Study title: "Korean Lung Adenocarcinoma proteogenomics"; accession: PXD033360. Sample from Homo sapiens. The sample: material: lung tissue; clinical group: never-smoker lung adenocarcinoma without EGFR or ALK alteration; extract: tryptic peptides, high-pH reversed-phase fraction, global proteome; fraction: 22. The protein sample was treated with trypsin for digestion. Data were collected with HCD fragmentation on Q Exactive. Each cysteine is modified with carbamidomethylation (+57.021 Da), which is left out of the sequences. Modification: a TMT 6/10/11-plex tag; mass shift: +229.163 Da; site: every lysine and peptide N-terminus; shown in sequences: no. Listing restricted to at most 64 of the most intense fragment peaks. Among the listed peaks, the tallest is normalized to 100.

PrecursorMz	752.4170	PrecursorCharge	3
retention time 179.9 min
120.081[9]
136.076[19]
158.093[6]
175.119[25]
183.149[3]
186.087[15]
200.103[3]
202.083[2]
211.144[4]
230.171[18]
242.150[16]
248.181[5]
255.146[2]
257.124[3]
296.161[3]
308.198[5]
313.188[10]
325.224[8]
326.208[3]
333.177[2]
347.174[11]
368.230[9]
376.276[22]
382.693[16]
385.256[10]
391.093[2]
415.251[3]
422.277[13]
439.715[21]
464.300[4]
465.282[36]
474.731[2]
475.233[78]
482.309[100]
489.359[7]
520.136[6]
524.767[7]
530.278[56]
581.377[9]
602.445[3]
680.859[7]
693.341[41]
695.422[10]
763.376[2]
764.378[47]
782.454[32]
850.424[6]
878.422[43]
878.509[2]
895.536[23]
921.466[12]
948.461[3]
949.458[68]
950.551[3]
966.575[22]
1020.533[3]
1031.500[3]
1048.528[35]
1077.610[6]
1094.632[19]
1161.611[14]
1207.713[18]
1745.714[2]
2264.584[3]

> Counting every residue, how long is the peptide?
The peptide is 19 residues long.

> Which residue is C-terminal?
Arginine (R)

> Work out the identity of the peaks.
175.119 y1 +R, 385.256 y3 +PL, 482.309 y4 +P, 581.377 y5 +V, 695.422 y6 +N, 782.454 y7 +S, 895.536 y8 +L, 966.575 y9 +A, 1094.632 y10 +Q, 1207.713 y11 +L, 415.251 b2 +AN, 530.278 b3 +D, 693.341 b4 +Y, 764.378 b5 +A, 878.422 b6 +N, 949.458 b7 +A, 1048.528 b8 +V, 1161.611 b9 +L, 158.093 y1-NH3, 368.230 y3-NH3, 464.300 y4-H2O, 465.282 y4-NH3, 878.509 y8-NH3, 1077.610 y10-NH3, 1031.500 b8-NH3, 850.424 a6, 921.466 a7, 1020.533 a8, 183.149 internal PL-CO, 186.087 internal AN, 200.103 internal QA, 202.083 internal SN, 211.144 internal PL, 242.150 internal LQ, 257.124 internal ANA, 308.198 internal PPL, 313.188 internal LQA, 136.076 Y immonium, 230.171 cleaved tag

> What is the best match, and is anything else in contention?
ANDYANAVLQALSNVPPLR (0.99)

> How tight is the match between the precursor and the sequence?
The calculated m/z is 752.4164, so the error is +0.8 ppm.

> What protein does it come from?
Ubiquitin carboxyl-terminal hydrolase 39 (USP39, Q53GS9), residues 232 to 250.

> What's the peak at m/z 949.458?
The peak at m/z 949.458 comes from b7, that is, the first 7 residues (ANDYANA), charge 1+.

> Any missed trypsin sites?
No missed cleavages.